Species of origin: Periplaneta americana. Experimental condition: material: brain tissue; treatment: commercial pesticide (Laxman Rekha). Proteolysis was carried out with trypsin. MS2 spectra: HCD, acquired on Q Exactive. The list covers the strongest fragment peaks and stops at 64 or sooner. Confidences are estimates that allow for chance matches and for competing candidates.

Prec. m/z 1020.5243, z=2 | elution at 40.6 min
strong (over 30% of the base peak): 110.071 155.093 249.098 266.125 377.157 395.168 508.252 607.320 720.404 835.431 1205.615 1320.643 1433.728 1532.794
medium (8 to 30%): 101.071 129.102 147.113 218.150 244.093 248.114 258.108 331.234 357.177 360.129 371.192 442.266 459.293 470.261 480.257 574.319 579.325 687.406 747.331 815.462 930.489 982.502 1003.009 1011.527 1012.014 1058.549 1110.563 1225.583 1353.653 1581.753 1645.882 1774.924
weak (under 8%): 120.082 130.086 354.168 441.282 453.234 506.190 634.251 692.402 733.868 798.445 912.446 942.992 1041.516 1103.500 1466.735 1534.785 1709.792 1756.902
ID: HQEIVIDFQDQIDQLAK (prob. 99%)
Elemental formula: C90H142N24O30 | Theoretical neutral mass: 2039.0324 Da | Precursor mass error: +0.8 ppm | Backbone bonds with an ion: 15 of 16 | Precursor neutral mass: 2039.034 Da | Residues whose order the peaks leave open: H1-Q2
Fragment ions:
147.113  y1
218.150  y2
331.234  y3
459.293  y4
574.319  y5
687.406  y6
815.462  y7
930.489  y8
1058.549  y9
1205.615  y10
1320.643  y11
1433.728  y12
1532.794  y13
1645.882  y14
1774.924  y15
266.125  b2
395.168  b3
508.252  b4
607.320  b5
720.404  b6
835.431  b7
982.502  b8
1110.563  b9
1225.583  b10
1353.653  b11
1466.735  b12
733.868  b12(2+)
1581.753  b13
129.102  y1-H2O
130.086  y1-NH3
441.282  y4-H2O
442.266  y4-NH3
1041.516  y9-NH3
1756.902  y15-H2O
942.992  y16-H2O(2+)
248.114  b2-H2O
249.098  b2-NH3
377.157  b3-H2O
480.257  a4
579.325  a5
1011.527  prec-H2O(2+)
1012.014  prec-NH3(2+)
244.093  internal QD
258.108  internal QE
357.177  internal DQI
371.192  internal QEI
470.261  internal QEIV
506.190  internal DFQD
101.071  Q immonium
110.071  H immonium
120.082  F immonium